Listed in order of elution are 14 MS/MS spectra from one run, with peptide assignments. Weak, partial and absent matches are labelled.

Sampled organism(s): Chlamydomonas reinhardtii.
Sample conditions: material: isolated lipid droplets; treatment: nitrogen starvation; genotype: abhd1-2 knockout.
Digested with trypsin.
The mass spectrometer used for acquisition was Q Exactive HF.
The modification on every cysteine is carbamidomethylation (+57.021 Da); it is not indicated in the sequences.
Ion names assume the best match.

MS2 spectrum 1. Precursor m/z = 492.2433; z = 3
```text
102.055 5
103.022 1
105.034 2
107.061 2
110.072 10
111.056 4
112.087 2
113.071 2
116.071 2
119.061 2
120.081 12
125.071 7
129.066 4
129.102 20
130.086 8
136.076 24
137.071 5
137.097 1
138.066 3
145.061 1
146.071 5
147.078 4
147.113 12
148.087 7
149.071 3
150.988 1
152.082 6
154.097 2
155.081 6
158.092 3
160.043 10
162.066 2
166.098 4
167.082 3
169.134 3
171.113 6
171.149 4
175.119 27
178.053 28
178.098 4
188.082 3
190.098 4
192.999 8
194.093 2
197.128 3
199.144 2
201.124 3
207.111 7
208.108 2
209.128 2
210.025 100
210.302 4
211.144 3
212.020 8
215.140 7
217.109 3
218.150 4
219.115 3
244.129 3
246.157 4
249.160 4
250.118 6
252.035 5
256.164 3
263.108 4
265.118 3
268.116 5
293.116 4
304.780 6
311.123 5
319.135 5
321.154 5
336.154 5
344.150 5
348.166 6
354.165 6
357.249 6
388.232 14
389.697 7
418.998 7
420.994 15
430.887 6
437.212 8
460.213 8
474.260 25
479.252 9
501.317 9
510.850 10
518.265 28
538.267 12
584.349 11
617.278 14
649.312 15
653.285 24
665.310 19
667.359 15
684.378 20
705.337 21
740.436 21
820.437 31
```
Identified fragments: 820.437 y8, 175.119 y1, 388.232 y4, 110.072 imm. H, 501.317 y5, 479.252 y9^2+, 125.071 b2-18, 102.055 imm. E, 246.157 y2, 158.092 y1-17, 112.087 imm. R-17
Sequence: AAVM[Oxidation]EHGVM[Dioxidation]LAAAR [40%]

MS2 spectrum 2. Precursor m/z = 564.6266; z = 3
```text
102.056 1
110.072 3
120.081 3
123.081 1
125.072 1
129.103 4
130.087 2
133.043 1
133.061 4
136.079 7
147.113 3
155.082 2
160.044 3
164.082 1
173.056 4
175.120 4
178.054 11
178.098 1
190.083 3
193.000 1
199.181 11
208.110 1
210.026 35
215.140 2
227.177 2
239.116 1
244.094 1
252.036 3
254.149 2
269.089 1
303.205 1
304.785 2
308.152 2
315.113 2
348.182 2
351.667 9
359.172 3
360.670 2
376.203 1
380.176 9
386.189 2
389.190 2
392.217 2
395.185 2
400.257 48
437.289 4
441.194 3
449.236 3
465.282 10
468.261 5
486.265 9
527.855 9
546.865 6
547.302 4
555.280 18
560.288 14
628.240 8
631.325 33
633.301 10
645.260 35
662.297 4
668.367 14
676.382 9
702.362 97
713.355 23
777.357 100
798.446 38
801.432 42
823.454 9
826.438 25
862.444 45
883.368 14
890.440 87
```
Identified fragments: 777.357 b7, 702.362 y7, 890.440 b8, 400.257 y4, 862.444 a8, 801.432 y8, 631.325 y6, 826.438 b8-64, 713.355 b7-64, 560.288 y5, 633.301 b5, 486.265 b4, 380.176 b7-18^2+, 351.667 b6-18^2+, 468.261 b4-18, 129.103 y1-18, 147.113 y1, 130.087 y1-17, 254.149 internal PGV, 308.152 b5-18^2+, 155.082 internal PG, 360.670 b6^2+, 315.113 internal CPG, 303.205 y3, 102.056 imm. E, 133.043 imm. C(cam)
Sequence: RIESM[Oxidation]SGLVAACPGVK at M+1 [99%]
Modified residues: oxidation on M5

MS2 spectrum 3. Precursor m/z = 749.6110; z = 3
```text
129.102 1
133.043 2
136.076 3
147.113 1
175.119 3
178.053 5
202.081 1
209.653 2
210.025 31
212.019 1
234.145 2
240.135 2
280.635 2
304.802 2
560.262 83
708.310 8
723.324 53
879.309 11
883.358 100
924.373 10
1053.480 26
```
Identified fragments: 883.358 y6, 560.262 y4, 723.324 y5, 175.119 y1, 136.076 imm. Y, 280.635 y4^2+, 133.043 imm. C(cam), 202.081 b2
Sequence: NSCDGGDEDN[Deamidated]GAGLCYPQCR at M+1 [85%]
Modified residues: deamidation on N10

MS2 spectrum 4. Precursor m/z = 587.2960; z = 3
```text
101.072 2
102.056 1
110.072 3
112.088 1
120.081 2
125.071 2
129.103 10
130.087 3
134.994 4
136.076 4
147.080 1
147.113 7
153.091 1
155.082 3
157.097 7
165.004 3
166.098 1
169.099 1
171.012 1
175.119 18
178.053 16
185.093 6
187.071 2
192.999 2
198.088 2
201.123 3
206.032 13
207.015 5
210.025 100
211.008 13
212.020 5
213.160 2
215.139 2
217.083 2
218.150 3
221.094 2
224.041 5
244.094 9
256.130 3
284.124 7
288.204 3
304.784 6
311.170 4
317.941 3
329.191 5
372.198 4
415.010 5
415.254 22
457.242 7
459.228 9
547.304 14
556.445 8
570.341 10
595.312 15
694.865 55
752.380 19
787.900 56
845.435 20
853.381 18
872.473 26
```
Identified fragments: 787.900 y16^2+, 694.865 y14^2+, 415.254 y8^2+, 752.380 y15^2+, 175.119 y1, 595.312 y12^2+, 157.097 a2, 284.124 internal PAD, 185.093 b2, 329.191 internal TAR, 256.130 b3, 101.072 imm. Q, 112.088 imm. R-17
Sequence: SPADAQSSADAIAATARR at M+1 [90%]
Modified residues: none

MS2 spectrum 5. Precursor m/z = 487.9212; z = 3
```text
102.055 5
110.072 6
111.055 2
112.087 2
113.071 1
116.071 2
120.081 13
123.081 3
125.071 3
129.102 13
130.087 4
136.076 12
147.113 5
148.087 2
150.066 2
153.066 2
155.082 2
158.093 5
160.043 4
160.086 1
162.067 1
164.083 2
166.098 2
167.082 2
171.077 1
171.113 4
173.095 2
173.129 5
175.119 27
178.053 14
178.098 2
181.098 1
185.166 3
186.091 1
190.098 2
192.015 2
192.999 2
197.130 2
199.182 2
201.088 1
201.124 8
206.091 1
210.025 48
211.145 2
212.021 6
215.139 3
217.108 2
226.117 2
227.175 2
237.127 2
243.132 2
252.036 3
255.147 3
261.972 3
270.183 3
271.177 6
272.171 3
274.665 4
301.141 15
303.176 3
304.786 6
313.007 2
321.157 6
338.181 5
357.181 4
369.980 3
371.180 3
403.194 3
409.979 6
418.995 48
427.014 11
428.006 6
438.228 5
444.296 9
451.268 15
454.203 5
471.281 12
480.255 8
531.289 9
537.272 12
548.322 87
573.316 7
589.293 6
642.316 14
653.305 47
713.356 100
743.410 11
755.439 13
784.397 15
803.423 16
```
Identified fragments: 713.356 b7, 548.322 y4, 175.119 y1, 451.268 y3, 784.397 b8, 136.076 imm. Y, 531.289 y4-17, 321.157 y2-17, 338.181 y2, 158.093 y1-17, 102.055 imm. E, 274.665 y4^2+, 357.181 b7^2+, 125.071 b2-18, 112.087 imm. R-17
Sequence: AAGRLEDAEPLYR at M+1 [99%]
Modified residues: none

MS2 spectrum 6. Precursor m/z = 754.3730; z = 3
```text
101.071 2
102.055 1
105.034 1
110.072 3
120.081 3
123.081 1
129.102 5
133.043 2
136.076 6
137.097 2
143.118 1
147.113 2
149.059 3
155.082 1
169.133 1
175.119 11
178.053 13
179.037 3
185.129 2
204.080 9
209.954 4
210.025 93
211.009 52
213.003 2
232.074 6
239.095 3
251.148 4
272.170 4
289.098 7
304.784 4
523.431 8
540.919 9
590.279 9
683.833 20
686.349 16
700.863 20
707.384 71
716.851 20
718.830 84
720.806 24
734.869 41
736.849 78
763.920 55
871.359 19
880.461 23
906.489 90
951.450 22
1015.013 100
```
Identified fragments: 1015.013 y19^2+, 906.489 y17^2+, 707.384 y13^2+, 763.920 y14^2+, 175.119 y1, 204.080 a2, 289.098 b3, 136.076 imm. Y, 232.074 b2, 133.043 a1, 101.071 imm. Q, 102.055 imm. E
Sequence: CAGCGEVLPLQGGPYREGLAR at M+1 [90%]
Modified residues: only the fixed ones

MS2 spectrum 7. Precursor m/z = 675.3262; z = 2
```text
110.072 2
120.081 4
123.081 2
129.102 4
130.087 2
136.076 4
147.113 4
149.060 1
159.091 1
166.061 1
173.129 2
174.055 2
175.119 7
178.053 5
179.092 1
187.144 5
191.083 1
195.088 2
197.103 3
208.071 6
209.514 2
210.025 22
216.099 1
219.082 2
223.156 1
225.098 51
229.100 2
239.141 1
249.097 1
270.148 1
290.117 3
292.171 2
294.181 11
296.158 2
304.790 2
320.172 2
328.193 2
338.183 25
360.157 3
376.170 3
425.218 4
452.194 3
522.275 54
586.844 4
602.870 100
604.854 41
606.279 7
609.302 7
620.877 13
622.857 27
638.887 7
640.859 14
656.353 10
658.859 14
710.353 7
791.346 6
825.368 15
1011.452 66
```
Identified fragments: 1011.452 y8, 522.275 y4, 225.098 b2, 338.183 b3, 825.368 y7, 294.181 y2, 609.302 y5, 710.353 y6, 425.218 y3, 129.102 y1-18, 147.113 y1, 120.081 imm. F, 376.170 internal PMF, 197.103 a2, 110.072 imm. H, 130.087 y1-17, 229.100 internal PM, 320.172 b3-18, 159.091 imm. W
Sequence: SHIWDTSPMFK at M+1 [99%]
Modified residues: none

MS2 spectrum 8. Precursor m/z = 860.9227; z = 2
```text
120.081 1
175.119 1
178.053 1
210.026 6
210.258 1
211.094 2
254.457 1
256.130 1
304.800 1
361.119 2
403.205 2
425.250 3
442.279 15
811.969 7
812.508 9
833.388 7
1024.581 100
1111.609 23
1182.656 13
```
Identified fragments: 1024.581 y10, 1111.609 y11, 442.279 y4, 1182.656 y12, 812.508 y8, 425.250 y4-17, 361.119 internal CEA, 175.119 y1, 256.130 internal ASP, 120.081 imm. F
Sequence: FTCEASPDLTGVPGLR at M+1 [90%]
Modified residues: only the fixed ones

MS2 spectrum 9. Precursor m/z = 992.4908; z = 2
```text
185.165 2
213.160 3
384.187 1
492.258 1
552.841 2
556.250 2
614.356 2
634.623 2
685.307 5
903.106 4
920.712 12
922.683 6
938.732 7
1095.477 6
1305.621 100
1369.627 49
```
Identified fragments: 1305.621 y11-64, 1369.627 y11, 685.307 y5, 213.160 b2, 556.250 y4, 614.356 b7, 185.165 a2, 492.258 y4-64
Sequence: VLVSGSAPLSQQMESFM[Oxidation]R at M+1 [55%]; alternatively VLVSGSAPLSQQM[Oxidation]ESFMR at M+1 [5%]
These differ only in where the modification sits.

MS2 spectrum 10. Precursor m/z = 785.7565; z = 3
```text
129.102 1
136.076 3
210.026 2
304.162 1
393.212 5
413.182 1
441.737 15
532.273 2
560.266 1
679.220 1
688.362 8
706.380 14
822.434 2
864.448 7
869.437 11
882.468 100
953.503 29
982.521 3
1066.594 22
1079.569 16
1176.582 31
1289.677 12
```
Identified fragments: 882.468 y8, 1176.582 b11, 953.503 y9, 1066.594 y10, 441.737 y8^2+, 1289.677 b12, 688.362 y6, 864.448 y16^2+, 393.212 y7^2+, 532.273 y4, 304.162 y2
Sequence: LKVTADW[Dioxidation]TGTAILAPPGVVEER [30%]

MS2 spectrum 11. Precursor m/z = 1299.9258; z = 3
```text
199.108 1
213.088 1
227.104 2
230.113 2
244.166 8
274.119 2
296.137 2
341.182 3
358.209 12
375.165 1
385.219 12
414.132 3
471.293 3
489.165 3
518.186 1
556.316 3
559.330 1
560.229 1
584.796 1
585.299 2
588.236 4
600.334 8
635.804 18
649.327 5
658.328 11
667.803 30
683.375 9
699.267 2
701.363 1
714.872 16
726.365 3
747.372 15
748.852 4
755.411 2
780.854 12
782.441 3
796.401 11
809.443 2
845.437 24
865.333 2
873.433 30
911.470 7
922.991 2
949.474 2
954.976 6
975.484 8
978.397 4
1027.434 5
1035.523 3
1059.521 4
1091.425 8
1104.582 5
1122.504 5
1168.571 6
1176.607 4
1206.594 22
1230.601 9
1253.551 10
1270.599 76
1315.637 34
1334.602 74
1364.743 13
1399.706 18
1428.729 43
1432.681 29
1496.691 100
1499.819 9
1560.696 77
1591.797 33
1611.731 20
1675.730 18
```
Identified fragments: 1560.696 y13, 1334.602 y11, 1428.729 b12, 1315.637 b11, 1591.797 b13, 873.433 b7, 667.803 y11^2+, 845.437 a7, 1675.730 y14, 714.872 b12^2+, 1364.743 b12-64, 358.209 y3, 385.219 b3, 780.854 y13^2+, 796.401 b13^2+, 658.328 b11^2+, 244.166 y2, 600.334 y5, 1168.571 b10, 649.327 b11-18^2+, 1122.504 y9, 1104.582 b10-64, 471.293 y4, 556.316 internal PPTFL, 341.182 y3-17, 726.365 b6, 274.119 internal SW, 227.104 internal PE, 699.267 internal PEPDME, 230.113 internal TQ, 213.088 internal DP, 518.186 internal SWED, 199.108 internal PT, 584.796 b10^2+
Sequence: VERPPM[Oxidation]FPPTFLYTQSWEDPEPDMEVM[Dioxidation]EINPK [20%]; alternatively VERPPM[Oxidation]FPPTFLYTQSWEDPEPDM[Dioxidation]EVMEINPK [15%]
These differ only in where the modification sits.

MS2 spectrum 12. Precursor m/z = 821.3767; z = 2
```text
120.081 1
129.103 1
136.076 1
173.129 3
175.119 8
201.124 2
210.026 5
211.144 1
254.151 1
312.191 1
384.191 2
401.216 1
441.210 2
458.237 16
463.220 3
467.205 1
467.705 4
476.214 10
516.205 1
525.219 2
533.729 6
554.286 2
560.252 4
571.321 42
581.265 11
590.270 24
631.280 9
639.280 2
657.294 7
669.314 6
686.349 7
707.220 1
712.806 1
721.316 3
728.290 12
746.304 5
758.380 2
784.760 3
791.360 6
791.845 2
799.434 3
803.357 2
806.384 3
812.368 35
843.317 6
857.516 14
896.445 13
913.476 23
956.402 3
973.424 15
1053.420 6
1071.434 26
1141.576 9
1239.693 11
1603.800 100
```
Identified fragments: -
Sequence: no reliable match

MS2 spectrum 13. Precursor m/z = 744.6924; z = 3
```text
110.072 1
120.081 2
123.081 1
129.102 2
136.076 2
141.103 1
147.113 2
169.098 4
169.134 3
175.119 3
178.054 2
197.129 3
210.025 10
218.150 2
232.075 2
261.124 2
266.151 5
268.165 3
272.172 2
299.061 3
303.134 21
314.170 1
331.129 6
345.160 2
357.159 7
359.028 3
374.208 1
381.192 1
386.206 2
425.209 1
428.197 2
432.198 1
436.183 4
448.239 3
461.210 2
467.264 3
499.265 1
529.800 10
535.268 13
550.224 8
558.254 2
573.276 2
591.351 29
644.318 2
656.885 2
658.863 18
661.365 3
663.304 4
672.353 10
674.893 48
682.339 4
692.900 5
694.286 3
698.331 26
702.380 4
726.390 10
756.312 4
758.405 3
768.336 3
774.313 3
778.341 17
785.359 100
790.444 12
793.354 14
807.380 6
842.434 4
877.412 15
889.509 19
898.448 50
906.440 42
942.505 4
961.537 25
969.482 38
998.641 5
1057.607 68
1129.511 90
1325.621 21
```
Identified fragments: 785.359 y6, 1129.511 y9, 898.448 y7, 906.440 b9, 969.482 y8, 698.331 y5, 1325.621 y11, 877.412 y16-17^2+, 793.354 b8, 535.268 y4, 357.159 internal PVC, 175.119 y1, 169.134 internal PV-28, 268.165 internal GLP, 768.336 y6-17, 197.129 internal PV, 448.239 y3, 428.197 internal PVCA, 232.075 internal CA, 136.076 imm. Y, 120.081 imm. F, 461.210 b4, 345.160 internal CAL, 314.170 b3
Sequence: VVDM[Oxidation]FGAGLPVCALSYSCIR at M+1 [99%]
Modified residues: oxidation on M4

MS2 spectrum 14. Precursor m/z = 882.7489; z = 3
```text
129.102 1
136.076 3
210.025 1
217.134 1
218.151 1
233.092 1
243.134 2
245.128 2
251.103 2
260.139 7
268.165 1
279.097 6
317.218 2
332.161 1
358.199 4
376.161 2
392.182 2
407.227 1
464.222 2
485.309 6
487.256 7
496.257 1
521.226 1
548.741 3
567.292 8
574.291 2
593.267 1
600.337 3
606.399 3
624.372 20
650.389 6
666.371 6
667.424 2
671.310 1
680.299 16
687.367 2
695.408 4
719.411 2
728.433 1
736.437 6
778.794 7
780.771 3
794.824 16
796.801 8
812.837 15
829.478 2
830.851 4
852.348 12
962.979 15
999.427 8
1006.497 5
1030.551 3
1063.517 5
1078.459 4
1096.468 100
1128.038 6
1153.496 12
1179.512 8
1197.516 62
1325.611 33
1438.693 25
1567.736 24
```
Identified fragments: 1096.468 y9, 1197.516 y10, 1325.611 y11, 1438.693 y12, 1567.736 y13, 680.299 y5, 962.979 y16^2+, 852.348 y7, 1179.512 y10-18, 999.427 y8, 487.256 internal PFIE, 279.097 b2, 1128.038 y19^2+, 1063.517 y18^2+, 1006.497 y17^2+, 1078.459 y9-18, 600.337 internal PFIEL, 548.741 y9^2+, 136.076 imm. Y, 392.182 b3, 245.128 internal PF, 464.222 y3, 251.103 a2, 376.161 y2-17, 243.134 internal LE, 217.134 internal PF-28, 332.161 internal SPF, 593.267 y4, 728.433 internal PFIELK, 521.226 b4
Sequence: YDLENSPFIELKTPFGDSEAW[Dioxidation]R [85%]
Modified residues: dioxidation on W21
Mass error: -1.4 ppm